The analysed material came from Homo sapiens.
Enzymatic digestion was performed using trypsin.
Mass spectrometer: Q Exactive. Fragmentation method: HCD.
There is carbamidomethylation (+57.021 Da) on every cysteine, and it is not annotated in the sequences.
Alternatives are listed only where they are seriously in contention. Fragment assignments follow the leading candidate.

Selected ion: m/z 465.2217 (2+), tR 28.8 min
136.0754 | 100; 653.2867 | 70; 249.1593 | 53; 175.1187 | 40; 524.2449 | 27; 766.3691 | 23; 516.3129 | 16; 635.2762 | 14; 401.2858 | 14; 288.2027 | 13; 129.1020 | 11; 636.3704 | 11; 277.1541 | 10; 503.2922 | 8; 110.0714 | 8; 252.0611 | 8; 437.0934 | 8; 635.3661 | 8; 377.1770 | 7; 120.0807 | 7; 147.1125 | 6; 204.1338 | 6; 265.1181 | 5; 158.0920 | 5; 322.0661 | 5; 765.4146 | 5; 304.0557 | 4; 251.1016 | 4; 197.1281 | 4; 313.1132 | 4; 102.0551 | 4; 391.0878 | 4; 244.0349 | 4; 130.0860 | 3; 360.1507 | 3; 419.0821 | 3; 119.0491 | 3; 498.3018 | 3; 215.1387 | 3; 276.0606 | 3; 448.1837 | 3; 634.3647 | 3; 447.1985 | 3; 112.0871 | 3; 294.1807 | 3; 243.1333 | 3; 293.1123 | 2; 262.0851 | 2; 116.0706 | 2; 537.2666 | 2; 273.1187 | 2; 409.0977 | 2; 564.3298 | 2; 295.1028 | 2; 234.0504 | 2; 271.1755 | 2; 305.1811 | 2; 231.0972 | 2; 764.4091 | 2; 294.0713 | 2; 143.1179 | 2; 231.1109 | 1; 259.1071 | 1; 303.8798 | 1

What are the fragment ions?
- y1 +R, 175.1187
- y3 +SD, 377.1770
- y4 +F, 524.2449
- y5 +E, 653.2867
- y6 +L, 766.3691
- b2 +YL, 277.1541
- y1-NH3, 158.0920
- y2-NH3, 273.1187
- y3-NH3, 360.1507
- y5-H2O, 635.2762
- a2, 249.1593
- internal LE-CO, 215.1387
- internal LE, 243.1333
- Imm-E, 102.0551
- Imm-R-NH3, 112.0871
- Imm-F, 120.0807
- Imm-Y, 136.0754

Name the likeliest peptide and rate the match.
1. YLEFSDR	firm

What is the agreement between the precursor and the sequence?
-0.2 ppm, based on a calculated m/z of 465.2218.